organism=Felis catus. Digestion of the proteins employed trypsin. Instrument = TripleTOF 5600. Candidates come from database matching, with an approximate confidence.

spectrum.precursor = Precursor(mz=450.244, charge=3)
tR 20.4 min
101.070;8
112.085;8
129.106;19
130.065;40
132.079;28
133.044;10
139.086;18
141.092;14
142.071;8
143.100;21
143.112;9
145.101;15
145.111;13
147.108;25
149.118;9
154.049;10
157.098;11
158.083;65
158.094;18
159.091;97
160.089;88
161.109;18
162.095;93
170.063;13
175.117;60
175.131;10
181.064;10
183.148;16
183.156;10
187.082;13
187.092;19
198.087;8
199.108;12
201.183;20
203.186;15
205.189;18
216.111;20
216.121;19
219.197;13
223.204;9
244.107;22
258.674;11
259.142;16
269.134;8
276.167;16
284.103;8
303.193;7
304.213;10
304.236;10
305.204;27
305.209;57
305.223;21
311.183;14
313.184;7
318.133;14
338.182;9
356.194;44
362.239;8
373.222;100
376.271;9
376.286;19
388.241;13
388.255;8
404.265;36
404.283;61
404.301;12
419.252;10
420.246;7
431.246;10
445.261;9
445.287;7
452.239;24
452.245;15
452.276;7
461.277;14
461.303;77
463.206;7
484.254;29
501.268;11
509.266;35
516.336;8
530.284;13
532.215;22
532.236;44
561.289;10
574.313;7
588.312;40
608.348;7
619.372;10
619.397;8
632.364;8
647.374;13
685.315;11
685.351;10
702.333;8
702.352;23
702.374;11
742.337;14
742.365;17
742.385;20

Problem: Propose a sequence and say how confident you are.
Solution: [iTRAQ8plex]-VGWNSQPTR
Reliability: near certain

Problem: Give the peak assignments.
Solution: 101.070 -> immonium Q; 112.085 -> immonium R-NH3; 158.094 -> y1-NH3; 159.091 -> immonium W; 175.117 -> y1; 259.142 -> y2-NH3; 276.167 -> y2; 356.194 -> y3-NH3; 373.222 -> y3; 376.286 -> a1; 404.283 -> b1; 461.303 -> b2; 484.254 -> y4-NH3; 501.268 -> y4; 588.312 -> y5; 619.397 -> a3; 647.374 -> b3; 685.315 -> y6-NH3; 702.352 -> y6

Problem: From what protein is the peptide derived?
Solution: Acyl-CoA dehydrogenase family member 8 (ACAD8, A0ABI7XAX1), residues 236 to 244.

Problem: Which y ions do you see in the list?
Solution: y1, y2, y3, y4, y5 and y6.

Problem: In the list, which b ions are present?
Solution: b1, b2 and b3.